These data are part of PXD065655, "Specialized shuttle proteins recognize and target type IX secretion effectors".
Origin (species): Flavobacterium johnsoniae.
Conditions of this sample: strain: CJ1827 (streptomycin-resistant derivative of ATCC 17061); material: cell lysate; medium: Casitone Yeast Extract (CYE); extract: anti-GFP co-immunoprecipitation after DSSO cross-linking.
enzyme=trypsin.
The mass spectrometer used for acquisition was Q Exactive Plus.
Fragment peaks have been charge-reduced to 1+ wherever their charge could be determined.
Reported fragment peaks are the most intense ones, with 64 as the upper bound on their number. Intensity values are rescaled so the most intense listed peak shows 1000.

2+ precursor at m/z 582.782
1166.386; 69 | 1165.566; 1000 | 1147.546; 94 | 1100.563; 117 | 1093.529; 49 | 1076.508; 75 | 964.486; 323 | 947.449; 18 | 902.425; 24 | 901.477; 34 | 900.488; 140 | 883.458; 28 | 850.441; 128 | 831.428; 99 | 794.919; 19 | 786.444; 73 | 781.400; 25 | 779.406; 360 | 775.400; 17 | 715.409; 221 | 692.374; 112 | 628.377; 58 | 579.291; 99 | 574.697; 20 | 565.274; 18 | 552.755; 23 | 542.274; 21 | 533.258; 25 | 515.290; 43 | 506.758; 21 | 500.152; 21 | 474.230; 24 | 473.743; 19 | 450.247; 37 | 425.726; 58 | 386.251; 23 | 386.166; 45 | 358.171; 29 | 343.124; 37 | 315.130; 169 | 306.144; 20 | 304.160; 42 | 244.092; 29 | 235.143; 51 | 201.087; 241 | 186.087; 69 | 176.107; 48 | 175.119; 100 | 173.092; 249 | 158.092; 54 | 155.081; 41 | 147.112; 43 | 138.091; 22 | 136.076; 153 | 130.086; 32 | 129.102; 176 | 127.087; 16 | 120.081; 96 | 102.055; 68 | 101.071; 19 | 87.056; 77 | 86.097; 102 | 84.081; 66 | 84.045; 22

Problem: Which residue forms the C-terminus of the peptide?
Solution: Arginine, symbol R.

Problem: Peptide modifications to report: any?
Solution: Yes, report oxidation on M8.

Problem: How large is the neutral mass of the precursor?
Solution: A neutral mass of 1163.549 Da follows from (m/z − 1.00728) × 2.

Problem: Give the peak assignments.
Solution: y1 at 175.119 | y3 at 450.247 | y4 at 579.291 | y5 at 692.374 | y6 at 779.406 | y7 at 850.441 | y7^2 at 425.726 | y8 at 964.486 | y9 at 1093.529 | b2 at 201.087 | b3 at 315.130 | b4 at 386.166 | y1-NH3 at 158.092 | y3-CH4SO at 386.251 | y4-CH4SO at 515.290 | y5-CH4SO at 628.377 | y6-CH4SO at 715.409 | y7-CH4SO at 786.444 | y8-CH4SO at 900.488 | y8-H2O^2 at 473.743 | y8-NH3^2 at 474.230 | y9-NH3 at 1076.508 | a2 at 173.092 | a4 at 358.171 | internal-NA at 186.087 | internal-EN at 244.092 | imm E-H2O at 84.045 | imm K-NH3 at 84.081 | imm L/I at 86.097 | imm N at 87.056 | imm E at 102.055

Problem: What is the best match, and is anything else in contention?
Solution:
1. AENASLEM(ox)KR [fairly confident]

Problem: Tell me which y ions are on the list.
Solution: y1, y3, y4, y5, y6, y7, y8 and y9.

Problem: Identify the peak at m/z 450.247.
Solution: The ion y3 accounts for m/z 450.247: the last 3 residues (MKR), charge 1+.

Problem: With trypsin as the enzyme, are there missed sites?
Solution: Total missed: 1 (after K9).